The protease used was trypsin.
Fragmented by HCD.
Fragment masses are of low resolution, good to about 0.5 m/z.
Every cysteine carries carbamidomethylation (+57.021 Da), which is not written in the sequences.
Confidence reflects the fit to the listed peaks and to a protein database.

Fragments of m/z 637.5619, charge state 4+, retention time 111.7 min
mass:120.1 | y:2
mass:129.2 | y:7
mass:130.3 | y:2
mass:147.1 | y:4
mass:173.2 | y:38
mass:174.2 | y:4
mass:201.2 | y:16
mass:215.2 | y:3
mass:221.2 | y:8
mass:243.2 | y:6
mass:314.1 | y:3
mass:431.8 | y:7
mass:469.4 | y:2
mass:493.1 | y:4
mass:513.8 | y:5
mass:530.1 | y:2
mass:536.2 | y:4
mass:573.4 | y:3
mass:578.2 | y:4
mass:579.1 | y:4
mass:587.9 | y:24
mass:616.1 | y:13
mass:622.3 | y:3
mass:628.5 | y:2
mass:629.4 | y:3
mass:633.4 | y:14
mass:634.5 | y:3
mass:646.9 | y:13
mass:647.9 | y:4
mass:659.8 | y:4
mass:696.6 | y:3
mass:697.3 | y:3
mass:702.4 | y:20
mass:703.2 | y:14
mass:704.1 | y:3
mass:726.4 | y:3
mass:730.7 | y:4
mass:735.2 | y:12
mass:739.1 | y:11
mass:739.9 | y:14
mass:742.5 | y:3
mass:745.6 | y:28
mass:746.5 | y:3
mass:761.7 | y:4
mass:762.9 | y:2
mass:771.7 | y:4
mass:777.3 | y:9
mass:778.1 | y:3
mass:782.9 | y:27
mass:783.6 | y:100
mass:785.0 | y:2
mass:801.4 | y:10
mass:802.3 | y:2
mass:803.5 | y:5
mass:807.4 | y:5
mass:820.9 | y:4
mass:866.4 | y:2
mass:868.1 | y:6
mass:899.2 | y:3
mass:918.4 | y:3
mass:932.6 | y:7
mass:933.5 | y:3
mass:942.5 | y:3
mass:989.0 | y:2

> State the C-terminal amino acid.
Lysine [K].

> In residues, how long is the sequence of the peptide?
21 amino acid residues.

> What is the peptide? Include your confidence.
- SLLEKLEEEALHEYREDSNDK (confidence 99%)

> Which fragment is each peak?
147.1 y1, 173.2 a2, 201.2 b2, 314.1 b3, 616.1 y15-H2O+++, 628.5 b11++, 633.4 precursor-H2O++++, 646.9 y10++, 702.4 y17+++, 739.1 y12++, 745.6 y18+++, 801.4 b20+++, 803.5 y13++, 868.1 y14++, 932.6 y15++, 942.5 b8, 989.0 y16++

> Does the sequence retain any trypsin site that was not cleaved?
Cleavage did not occur after K5 and R15; the total is 2.

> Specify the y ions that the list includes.
y1, y10, y12, y13, y14, y15, y16, y17 and y18.